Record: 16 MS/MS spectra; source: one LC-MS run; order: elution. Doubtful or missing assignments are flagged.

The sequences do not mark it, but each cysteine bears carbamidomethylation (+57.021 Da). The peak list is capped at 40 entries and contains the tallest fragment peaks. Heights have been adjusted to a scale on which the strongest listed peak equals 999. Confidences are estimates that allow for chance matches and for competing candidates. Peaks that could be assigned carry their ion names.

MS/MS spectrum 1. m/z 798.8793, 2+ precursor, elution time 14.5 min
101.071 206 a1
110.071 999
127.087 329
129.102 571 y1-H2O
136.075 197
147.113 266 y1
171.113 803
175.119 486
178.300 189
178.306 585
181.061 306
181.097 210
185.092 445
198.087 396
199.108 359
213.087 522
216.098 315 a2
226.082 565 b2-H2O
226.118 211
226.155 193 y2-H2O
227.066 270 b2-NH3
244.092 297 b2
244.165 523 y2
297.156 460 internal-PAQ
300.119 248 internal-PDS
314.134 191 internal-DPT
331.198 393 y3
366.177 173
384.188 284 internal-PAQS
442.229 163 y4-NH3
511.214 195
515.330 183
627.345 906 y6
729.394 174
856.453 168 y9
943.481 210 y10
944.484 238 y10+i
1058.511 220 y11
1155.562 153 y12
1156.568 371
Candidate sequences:
- QDPTPDSGATPAQSPK [99%]
Mass error: +0.8 ppm
Explained intensity: 49%
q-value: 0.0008
Protein: Mucin TcMUCII (O3P69_001607, A0AAW0UYZ0)
Taxon: Scylla paramamosain

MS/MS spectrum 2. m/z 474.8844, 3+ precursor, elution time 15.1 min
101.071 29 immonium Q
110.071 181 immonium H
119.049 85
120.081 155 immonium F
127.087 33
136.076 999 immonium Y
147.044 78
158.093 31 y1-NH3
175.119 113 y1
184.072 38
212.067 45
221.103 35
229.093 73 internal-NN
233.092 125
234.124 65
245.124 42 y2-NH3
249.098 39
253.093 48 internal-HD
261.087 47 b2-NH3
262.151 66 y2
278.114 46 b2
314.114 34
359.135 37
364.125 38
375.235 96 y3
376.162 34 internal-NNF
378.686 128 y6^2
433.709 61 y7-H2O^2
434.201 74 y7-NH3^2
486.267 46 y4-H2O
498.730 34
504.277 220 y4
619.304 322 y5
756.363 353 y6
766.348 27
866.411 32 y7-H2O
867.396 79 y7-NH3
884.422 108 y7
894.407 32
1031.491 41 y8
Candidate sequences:
- YNNFQHDELSR [99%]
Mass error: -0.7 ppm
Explained intensity: 82%
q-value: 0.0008
Protein: Phospholipase B-like (O3P69_020097, A0AAW0TJR1)
Taxon: Scylla paramamosain

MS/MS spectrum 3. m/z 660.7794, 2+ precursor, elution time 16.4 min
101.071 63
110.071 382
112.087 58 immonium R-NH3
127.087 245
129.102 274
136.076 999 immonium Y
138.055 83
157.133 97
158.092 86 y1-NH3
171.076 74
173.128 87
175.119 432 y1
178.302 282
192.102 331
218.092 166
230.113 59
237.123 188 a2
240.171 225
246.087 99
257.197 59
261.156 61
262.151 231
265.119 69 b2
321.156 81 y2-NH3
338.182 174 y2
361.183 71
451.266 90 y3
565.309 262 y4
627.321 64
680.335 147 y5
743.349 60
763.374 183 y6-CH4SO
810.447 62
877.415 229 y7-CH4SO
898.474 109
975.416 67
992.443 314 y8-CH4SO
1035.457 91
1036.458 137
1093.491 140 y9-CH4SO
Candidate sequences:
- YTDNM[+15.9949]DNIYR [99%]
Mass error: -0.7 ppm
Explained intensity: 50%
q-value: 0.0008

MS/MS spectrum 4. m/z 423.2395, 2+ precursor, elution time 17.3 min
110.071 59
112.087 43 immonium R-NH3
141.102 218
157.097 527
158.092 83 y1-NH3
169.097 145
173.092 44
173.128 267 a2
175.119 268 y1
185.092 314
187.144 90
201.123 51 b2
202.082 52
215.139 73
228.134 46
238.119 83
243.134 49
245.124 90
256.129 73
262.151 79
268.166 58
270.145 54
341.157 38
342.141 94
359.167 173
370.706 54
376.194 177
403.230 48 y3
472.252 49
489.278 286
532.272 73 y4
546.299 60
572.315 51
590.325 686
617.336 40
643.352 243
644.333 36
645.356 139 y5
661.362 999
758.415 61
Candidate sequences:
- TVIEVER [95%]
Mass error: -1.2 ppm
Explained intensity: 16%
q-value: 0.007

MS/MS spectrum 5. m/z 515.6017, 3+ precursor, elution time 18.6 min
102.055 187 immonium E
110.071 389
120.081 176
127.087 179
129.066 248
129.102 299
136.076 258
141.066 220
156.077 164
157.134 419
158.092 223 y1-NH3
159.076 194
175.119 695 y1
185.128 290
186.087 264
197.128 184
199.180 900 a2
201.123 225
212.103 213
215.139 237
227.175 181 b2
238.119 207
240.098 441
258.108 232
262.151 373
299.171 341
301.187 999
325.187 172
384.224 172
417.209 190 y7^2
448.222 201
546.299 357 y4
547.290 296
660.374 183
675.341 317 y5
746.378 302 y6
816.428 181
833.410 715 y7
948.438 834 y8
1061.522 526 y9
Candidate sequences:
- LIEQLDSAENKER [99%]
Mass error: -0.6 ppm
Explained intensity: 41%
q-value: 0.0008
Protein: N-myc downstream regulated (O3P69_004730, A0AAW0UAY8)
Taxon: Scylla paramamosain
Likely co-fragmented peptide: IANAIVM[+15.9949]PGK, 2+, precursor 515.29. Ions: b2 185.13, b3 299.17, y3 301.19, y4 448.22, y5 547.29, y6 660.37

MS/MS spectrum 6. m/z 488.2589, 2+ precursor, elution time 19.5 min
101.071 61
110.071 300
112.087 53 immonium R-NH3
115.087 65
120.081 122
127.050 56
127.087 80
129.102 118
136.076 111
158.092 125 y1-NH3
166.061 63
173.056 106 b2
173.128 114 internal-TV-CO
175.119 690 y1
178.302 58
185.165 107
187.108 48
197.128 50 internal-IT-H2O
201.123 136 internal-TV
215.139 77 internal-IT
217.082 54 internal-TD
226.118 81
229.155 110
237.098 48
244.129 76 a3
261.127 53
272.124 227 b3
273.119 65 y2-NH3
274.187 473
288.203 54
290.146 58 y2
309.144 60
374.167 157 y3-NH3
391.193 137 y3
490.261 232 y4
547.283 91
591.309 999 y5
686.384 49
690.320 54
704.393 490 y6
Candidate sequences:
- GDVITVTDR [99%]
Mass error: -0.0 ppm
Explained intensity: 63%
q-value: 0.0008
Protein: Protein E(Sev)2B (O3P69_008092, A0AAW0T046)
Taxon: Scylla paramamosain

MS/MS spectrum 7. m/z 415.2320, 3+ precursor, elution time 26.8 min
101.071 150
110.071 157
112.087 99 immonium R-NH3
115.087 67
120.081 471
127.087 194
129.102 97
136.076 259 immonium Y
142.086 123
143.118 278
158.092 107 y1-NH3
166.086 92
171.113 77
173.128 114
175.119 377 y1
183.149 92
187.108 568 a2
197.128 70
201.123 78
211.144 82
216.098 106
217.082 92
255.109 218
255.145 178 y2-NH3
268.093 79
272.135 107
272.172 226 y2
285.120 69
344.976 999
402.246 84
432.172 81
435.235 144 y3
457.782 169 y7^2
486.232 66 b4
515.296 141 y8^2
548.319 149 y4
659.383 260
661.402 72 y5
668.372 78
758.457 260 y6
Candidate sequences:
- DVDRPLLYPR [99%]
Mass error: +1.7 ppm
Explained intensity: 39%
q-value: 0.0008
Protein: Gelsolin-like domain-containing protein (O3P69_013724, A0AAW0SQ84)
Taxon: Scylla paramamosain

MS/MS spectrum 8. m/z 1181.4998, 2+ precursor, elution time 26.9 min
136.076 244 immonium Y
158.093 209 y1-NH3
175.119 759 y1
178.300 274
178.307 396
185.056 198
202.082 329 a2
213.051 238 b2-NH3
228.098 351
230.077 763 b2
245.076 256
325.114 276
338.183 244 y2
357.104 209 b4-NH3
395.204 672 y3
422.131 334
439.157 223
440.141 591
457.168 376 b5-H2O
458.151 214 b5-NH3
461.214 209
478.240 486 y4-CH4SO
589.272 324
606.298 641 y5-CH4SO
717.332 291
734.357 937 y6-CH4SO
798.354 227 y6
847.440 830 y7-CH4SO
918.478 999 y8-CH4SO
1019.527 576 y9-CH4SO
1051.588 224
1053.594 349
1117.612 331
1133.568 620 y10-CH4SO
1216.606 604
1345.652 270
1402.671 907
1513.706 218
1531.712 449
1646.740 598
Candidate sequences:
- DNSGTIDEGEM[+15.9949]NTALQQM[+15.9949]GYR [90%]
Mass error: +0.1 ppm
Explained intensity: 56%
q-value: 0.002
Protein: EF-hand domain-containing protein (O3P69_013043, A0AAW0TUB6)
Taxon: Scylla paramamosain

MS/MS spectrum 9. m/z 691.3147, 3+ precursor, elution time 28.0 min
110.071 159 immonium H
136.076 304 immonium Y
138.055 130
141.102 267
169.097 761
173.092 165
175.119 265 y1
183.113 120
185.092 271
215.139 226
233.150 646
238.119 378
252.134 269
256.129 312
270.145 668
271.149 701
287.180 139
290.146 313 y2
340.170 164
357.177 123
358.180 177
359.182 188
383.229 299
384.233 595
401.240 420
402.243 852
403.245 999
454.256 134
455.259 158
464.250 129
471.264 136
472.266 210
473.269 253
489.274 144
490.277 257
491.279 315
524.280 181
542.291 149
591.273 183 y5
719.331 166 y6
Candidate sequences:
- EDGLHPGDQQYLQSVDDR [60%]

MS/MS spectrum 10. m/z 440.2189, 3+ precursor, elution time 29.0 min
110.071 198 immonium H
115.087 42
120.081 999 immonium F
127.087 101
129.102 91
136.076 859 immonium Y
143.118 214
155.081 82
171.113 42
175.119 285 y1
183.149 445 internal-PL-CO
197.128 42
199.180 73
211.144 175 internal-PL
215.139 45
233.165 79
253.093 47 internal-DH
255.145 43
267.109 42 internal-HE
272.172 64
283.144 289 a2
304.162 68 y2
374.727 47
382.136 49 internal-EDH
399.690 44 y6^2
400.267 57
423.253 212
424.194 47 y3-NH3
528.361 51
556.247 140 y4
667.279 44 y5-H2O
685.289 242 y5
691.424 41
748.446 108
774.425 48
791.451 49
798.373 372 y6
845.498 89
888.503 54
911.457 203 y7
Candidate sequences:
- FYPLLEDHER [99%]
Mass error: -0.4 ppm
Explained intensity: 73%
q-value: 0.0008
Protein: 3-beta hydroxysteroid dehydrogenase/isomerase domain-containing protein (O3P69_000563, A0AAW0UWJ0)
Taxon: Scylla paramamosain

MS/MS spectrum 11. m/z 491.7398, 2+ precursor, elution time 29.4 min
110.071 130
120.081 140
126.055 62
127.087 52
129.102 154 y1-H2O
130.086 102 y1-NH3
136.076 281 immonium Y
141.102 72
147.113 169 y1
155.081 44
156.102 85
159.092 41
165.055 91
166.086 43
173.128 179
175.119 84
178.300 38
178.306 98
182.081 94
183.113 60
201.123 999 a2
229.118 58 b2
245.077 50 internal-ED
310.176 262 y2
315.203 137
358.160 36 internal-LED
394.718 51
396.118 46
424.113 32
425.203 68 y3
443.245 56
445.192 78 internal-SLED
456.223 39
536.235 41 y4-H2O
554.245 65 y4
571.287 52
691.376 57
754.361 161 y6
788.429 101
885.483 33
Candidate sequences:
- DISLEDYK [99%]
Mass error: -0.5 ppm
Explained intensity: 57%
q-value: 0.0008
Protein: thioredoxin-dependent peroxiredoxin (O3P69_005611, C1KC72)
Taxon: Scylla paramamosain

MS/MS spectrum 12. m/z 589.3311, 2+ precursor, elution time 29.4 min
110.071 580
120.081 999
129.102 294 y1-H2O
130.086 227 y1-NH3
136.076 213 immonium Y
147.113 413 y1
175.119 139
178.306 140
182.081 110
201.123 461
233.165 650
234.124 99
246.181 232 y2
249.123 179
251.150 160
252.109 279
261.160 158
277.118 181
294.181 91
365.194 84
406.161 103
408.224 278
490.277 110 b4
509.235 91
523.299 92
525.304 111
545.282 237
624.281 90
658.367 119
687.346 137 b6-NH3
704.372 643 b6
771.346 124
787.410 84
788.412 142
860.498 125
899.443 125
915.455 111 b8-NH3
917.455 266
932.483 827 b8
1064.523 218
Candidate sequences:
- RGYLVDIDVK [90%]
Mass error: -2.2 ppm
Explained intensity: 33%
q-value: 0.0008
Protein: EGF-like domain-containing protein (O3P69_018879, A0AAW0SV96)
Taxon: Scylla paramamosain
Likely co-fragmented peptide: IFEELHNFK, 2+, precursor 588.81. Ions: b2 261.16, y2 294.18, y3 408.22, y4 545.28, y5 658.37, y6 787.41

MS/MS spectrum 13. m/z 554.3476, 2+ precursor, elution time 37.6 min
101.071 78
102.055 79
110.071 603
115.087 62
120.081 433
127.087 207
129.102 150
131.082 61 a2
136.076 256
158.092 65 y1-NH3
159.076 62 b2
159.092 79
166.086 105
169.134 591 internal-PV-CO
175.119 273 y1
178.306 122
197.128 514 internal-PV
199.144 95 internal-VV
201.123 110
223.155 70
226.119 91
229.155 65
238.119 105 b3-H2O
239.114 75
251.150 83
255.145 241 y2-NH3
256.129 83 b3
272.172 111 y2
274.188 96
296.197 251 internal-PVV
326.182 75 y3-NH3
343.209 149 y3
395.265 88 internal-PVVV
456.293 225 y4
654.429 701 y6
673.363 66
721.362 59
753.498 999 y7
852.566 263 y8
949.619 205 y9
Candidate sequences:
- GTPVVVVLAPR [99%]
Mass error: -0.5 ppm
Explained intensity: 64%
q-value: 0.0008
Protein: phospholipase D (O3P69_012226, A0AAW0TD05)
Taxon: Scylla paramamosain

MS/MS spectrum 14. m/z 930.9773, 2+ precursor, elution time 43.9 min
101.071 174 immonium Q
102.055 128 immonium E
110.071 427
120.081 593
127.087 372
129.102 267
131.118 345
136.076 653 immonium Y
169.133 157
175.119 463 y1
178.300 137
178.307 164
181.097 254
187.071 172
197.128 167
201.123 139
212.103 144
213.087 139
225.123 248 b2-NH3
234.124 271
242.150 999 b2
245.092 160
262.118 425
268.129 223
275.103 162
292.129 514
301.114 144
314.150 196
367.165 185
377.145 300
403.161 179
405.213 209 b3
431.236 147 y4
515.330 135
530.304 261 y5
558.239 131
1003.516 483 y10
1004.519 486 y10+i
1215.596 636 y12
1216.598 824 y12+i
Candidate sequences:
- LQYQLPDGSTVEVGQAR [90%]
Mass error: +1.2 ppm
Explained intensity: 47%
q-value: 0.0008
Protein: Beta-centractin (O3P69_001353, A0AAW0USK1)
Taxon: Scylla paramamosain

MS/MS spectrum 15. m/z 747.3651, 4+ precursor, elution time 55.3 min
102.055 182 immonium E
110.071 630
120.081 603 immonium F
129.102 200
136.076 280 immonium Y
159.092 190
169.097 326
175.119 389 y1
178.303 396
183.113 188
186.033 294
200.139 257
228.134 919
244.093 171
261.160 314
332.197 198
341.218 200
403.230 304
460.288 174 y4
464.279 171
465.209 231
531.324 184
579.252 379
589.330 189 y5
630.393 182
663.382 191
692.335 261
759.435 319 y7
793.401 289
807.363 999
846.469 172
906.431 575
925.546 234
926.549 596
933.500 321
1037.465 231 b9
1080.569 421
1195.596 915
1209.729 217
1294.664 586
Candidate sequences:
- RQDYGTTSQINEGLTVFDSDGLELATR [60%]

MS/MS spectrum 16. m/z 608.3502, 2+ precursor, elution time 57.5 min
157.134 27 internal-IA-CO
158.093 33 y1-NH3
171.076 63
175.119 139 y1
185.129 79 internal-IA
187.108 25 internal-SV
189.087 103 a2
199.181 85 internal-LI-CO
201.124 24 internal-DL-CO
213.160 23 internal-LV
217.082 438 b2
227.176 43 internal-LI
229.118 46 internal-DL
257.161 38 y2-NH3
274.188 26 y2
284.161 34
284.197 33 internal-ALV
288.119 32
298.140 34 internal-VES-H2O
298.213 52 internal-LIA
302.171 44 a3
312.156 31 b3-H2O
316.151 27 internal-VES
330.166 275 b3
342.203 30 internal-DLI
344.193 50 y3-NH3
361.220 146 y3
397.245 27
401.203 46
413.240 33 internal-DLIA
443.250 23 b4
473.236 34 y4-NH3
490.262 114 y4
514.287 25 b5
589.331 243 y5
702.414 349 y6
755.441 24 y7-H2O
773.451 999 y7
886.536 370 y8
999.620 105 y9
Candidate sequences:
- TDLIALVESVR [99%]
Mass error: -1.0 ppm
Explained intensity: 95%
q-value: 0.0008
Protein: Uncharacterized protein (D2DT20)
Taxon: Scylla paramamosain

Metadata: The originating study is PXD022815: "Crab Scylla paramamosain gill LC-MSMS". Sample origin: Scylla paramamosain. The proteins underwent trypsin digestion. Instrument used: Orbitrap Fusion Lumos. Fragmentation used: HCD.